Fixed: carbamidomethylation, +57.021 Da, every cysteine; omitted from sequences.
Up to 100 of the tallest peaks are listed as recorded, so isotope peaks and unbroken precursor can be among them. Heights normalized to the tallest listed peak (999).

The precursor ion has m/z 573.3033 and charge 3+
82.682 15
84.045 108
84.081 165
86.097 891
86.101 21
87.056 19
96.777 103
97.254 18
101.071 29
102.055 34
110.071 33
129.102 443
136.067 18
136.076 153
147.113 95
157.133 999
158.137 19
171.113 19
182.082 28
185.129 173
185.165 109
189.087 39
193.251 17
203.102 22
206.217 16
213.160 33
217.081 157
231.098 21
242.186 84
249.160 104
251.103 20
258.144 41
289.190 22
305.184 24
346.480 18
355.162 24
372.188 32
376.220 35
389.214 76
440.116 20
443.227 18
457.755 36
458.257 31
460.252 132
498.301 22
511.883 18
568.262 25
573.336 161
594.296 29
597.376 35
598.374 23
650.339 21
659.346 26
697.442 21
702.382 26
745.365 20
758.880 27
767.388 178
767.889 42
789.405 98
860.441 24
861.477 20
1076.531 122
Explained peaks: 147.113 [y1 +K], 389.214 [y3 +NQ], 460.252 [y4 +A], 702.382 [y6 +EL], 789.405 [y7 +S], 860.441 [y8 +A], 1076.531 [y10 +SE], 659.346 [y12 2+ +LK], 767.388 [y14 2+ +SE], 185.129 [b2 +AI], 129.102 [y1-H2O], 258.144 [y2-NH3], 372.188 [y3-NH3], 443.227 [y4-NH3], 594.296 [y11-NH3 2+], 650.339 [y12-H2O 2+], 758.880 [y14-NH3 2+], 157.133 [a2], 189.087 [internal SE-CO], 217.081 [internal SE], 242.186 [internal LK], 84.045 [immonium E-H2O], 84.081 [immonium K-NH3], 86.097 [immonium L/I], 87.056 [immonium N], 101.071 [immonium Q], 102.055 [immonium E], 158.137 [a2 iso1], 767.889 [y14 2+ iso1]
Best match: AISELKSEASELANQK
Probability: 99%
Close rivals: nothing close
Elemental formula: C72H124N20O28
Error: -0.8 ppm
Matched intensity: 76%
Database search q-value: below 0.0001
Protein match: Peptidoglycan DL-endopeptidase CwlO (cwlO, P40767)
Residues: 230-245

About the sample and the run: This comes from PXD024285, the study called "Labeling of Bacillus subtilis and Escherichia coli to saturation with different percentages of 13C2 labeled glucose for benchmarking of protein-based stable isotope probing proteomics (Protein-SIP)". The study covers Escherichia coli and Bacillus subtilis subsp. subtilis 6051-HGW. Benchmark for protein-based stable isotope probing: Escherichia coli and Bacillus subtilis pure cultures were grown to saturation labeling with glucose in which 0 to 10% was replaced by single-carbon labeled 13C2 glucose (eight levels, triplicate cultures). Proteomes were measured to test algorithms estimating 13C content of peptides. Experimental condition: strain: ATCC 6051; material: cells; medium: Bacillus minimal medium with glucose; treatment: glucose-2-13C labeling; dose: 0% 13C2 glucose (natural abundance). Enzyme: trypsin. Data were collected with HCD fragmentation on Q Exactive Plus.